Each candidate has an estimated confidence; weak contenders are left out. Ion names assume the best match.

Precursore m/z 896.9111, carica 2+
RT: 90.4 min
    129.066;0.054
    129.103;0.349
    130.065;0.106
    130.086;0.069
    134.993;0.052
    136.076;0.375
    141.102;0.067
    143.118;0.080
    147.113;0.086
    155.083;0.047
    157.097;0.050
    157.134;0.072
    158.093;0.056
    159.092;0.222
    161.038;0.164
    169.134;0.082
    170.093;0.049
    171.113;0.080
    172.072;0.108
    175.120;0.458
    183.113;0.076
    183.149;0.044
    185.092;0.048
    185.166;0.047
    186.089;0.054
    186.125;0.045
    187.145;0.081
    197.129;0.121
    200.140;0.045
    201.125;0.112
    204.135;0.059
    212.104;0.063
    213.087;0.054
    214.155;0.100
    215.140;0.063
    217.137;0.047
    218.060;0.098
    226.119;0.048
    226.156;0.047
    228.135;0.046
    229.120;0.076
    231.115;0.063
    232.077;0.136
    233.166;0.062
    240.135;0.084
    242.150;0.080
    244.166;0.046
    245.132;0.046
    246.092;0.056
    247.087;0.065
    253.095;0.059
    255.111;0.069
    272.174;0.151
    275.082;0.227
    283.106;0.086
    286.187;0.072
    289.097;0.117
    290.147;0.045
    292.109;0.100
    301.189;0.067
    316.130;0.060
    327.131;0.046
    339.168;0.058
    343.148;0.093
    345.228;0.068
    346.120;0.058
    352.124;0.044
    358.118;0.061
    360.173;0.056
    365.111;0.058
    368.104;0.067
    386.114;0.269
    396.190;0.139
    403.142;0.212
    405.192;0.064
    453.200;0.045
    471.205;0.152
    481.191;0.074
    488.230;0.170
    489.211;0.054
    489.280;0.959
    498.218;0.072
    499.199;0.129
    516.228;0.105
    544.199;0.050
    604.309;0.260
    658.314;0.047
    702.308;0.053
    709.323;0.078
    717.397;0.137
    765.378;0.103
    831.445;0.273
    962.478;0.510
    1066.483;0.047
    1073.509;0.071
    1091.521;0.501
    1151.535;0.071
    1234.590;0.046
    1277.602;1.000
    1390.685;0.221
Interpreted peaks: [(143.118, "internal GL-CO"), (158.093, "y1-NH3"), (159.092, "Imm-W"), (161.038, "internal GC"), (171.113, "internal GL"), (172.072, "b3"), (175.120, "y1"), (200.140, "internal NI-CO"), (201.125, "internal ID-CO"), (214.155, "internal QI-CO"), (218.060, "internal GGC"), (228.135, "internal NI"), (229.120, "internal ID"), (232.077, "internal CQ"), (242.150, "internal QI"), (246.092, "internal MN"), (247.087, "a4"), (275.082, "b4"), (289.097, "internal GCQ"), (316.130, "internal WE"), (345.228, "y3"), (346.120, "internal GGCQ"), (386.114, "b5-NH3"), (403.142, "b5"), (488.230, "a6"), (489.280, "y5"), (498.218, "b6-H2O"), (499.199, "b6-NH3"), (516.228, "b6"), (604.309, "y6"), (702.308, "b7"), (717.397, "y7"), (962.478, "y9"), (1073.509, "y10-H2O"), (1091.521, "y10"), (1277.602, "y11"), (1390.685, "y12")]
Proposed peptide: GGGCQIWEMNIDGSGLR (0.99)
Modified residues: none; Precursor error: +2.5 ppm; Share of listed intensity explained: 59%; Bond coverage: 11 of 16; Protein match: Hydrazine synthase subunit alpha (kuste2861, Q1Q0T2); Protein's organism: Kuenenia stuttgartiensis; Measured neutral mass: 1791.808 Da

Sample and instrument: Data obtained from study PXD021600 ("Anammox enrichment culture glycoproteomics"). Species in the dataset: Candidatus Kuenenia stuttgartensis and Candidatus Brocadia sapporoensis. Conditions of this sample: material: enrichment culture biomass. Enzymatic digestion was performed using trypsin. Acquired on Q Exactive with HCD.